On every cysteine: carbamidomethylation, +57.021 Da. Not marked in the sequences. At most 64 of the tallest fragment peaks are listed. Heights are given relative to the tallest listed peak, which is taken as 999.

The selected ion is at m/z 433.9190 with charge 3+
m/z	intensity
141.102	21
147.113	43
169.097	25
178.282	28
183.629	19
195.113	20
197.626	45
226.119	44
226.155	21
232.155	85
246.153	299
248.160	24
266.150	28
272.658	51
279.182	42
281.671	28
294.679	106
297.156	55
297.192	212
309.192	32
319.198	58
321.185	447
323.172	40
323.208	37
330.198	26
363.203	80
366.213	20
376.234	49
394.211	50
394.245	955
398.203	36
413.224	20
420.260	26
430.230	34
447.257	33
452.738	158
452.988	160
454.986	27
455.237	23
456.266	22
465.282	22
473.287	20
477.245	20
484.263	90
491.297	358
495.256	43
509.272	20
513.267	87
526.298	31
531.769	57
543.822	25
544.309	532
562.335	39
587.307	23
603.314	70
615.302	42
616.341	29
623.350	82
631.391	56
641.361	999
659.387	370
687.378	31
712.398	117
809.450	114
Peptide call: KPAPPPAPPQATK (high)
Modifications: none; Monoisotopic mass: 1298.7347 Da; Share of listed intensity explained: 82%; Bonds covered: 11 of 12; Order not fixed by the main ion series: K1-P2
Explained peaks: 147.113 -> y1, 248.160 -> y2, 319.198 -> y3, 447.257 -> y4, 544.309 -> y5, 272.658 -> y5++, 641.361 -> y6, 321.185 -> y6++, 712.398 -> y7, 809.450 -> y8, 226.155 -> b2, 297.192 -> b3, 394.245 -> b4, 197.626 -> b4++, 491.297 -> b5, 246.153 -> b5++, 294.679 -> b6++, 659.387 -> b7, 330.198 -> b7++, 430.230 -> y4-NH3, 526.298 -> y5-H2O, 623.350 -> y6-H2O, 279.182 -> b3-H2O, 376.234 -> b4-H2O, 473.287 -> b5-H2O, 631.391 -> a7, 141.102 -> internal PA-CO, 169.097 -> internal PA, 195.113 -> internal PP, 226.119 -> internal PQ, 266.150 -> internal PAP, 297.156 -> internal PQA, 323.172 -> internal PPQ, 363.203 -> internal PAPP, 394.211 -> internal APPQ, 398.203 -> internal PQAT, 495.256 -> internal PPQAT
Apparently also in the isolation window: NRAAAMANNLQK [z=3] - 413.224 -> b4, 484.263 -> b5, 615.302 -> b6, 616.341 -> y5, 687.378 -> y6

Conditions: The study's record names Homo sapiens and Mus musculus. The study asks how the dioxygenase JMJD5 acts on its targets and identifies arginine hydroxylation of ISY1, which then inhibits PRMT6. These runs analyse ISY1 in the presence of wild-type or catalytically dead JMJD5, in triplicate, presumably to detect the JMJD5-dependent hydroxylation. Sample conditions: genotype: JMJD5 wild type. Protein cleavage by trypsin. For these measurements the instrument was Orbitrap Fusion Lumos and fragmentation was done by HCD.